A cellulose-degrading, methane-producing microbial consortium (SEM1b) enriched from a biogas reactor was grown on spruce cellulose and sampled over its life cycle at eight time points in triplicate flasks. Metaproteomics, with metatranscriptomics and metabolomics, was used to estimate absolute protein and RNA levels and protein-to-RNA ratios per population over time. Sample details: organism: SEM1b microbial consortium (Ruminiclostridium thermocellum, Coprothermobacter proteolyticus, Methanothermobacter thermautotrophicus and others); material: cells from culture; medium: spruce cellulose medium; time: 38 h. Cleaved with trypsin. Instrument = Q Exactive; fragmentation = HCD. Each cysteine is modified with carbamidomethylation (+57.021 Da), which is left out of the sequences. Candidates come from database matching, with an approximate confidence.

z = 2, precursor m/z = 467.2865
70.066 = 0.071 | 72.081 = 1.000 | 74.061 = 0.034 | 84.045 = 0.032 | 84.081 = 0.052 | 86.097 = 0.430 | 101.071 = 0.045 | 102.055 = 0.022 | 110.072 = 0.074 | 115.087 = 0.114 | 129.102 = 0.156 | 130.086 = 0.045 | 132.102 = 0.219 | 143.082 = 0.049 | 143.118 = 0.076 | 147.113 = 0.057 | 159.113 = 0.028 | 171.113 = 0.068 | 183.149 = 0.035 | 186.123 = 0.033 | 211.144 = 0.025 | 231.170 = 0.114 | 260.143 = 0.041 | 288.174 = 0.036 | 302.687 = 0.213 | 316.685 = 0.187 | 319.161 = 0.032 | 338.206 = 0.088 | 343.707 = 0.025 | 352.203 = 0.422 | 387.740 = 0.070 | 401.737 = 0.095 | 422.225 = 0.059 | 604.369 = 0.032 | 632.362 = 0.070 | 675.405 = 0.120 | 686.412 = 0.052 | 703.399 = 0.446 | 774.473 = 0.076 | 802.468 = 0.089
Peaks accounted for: 72.081 = immonium V, 703.399 = b7, 86.097 = immonium L/I, 352.203 = b7²⁺, 132.102 = y1, 316.685 = b6²⁺, 675.405 = a7, 231.170 = y2, 401.737 = b8²⁺, 802.468 = b8, 143.118 = AV-CO internal, 774.473 = a8, 110.072 = immonium H, 70.066 = immonium P, 632.362 = b6, 171.113 = AV internal, 422.225 = b4, 101.071 = a2, 260.143 = b5²⁺, 183.149 = PI-CO internal, 604.369 = a6, 211.144 = PI internal
Leading candidate: AGHRPIAVL, probability 98%
Theoretical neutral mass: 932.5556 Da
Mass error: +3.1 ppm
Intensity explained: 77%
Bonds covered: 5 of 8
Observed mass: 932.558 Da